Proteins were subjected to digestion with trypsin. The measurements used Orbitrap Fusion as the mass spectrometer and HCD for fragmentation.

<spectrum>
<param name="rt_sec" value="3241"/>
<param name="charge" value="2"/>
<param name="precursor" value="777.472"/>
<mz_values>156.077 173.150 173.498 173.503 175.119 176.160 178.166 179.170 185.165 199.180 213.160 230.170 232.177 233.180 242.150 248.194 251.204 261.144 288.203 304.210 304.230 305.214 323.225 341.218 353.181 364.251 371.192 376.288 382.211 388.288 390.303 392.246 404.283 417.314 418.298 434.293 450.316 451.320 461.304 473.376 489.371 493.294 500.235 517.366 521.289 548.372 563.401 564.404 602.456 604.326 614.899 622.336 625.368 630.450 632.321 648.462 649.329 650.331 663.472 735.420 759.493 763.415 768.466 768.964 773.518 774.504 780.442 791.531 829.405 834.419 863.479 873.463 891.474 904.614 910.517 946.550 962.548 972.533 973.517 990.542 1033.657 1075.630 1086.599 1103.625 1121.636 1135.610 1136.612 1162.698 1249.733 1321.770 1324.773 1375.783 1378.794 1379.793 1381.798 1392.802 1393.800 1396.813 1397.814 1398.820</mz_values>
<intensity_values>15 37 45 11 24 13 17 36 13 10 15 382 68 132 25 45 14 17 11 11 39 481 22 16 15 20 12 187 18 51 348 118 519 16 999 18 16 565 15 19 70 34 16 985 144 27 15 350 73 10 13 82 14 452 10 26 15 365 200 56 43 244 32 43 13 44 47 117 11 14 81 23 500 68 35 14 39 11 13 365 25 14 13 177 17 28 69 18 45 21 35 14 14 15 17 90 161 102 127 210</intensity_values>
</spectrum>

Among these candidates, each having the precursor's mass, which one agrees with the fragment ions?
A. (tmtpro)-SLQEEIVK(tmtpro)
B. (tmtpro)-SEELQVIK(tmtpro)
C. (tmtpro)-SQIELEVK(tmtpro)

Answer: B ((tmtpro)-SEELQVIK(tmtpro)).

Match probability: 99%
Peak annotations:
- intact tag, 305.214
- LQV internal, 341.218
- ELQ-H2O internal, 353.181
- a1, 364.251
- ELQ internal, 371.192
- b1, 392.246
- y1-NH3, 434.293
- y1, 451.320
- a2, 493.294
- EELQ internal, 500.235
- b2, 521.289
- y2, 564.404
- a3, 622.336
- b3-H2O, 632.321
- b3, 650.331
- y3, 663.472
- a4, 735.420
- b4, 763.415
- parent-H2O^2+, 768.466
- parent-NH3^2+, 768.964
- y4-H2O, 773.518
- y4-NH3, 774.504
- y4, 791.531
- a5, 863.479
- b5-H2O, 873.463
- b5, 891.474
- y5, 904.614
- a6, 962.548
- b6-H2O, 972.533
- b6-NH3, 973.517
- b6, 990.542
- y6, 1033.657
- a7, 1075.630
- b7-NH3, 1086.599
- b7, 1103.625
- y7, 1162.698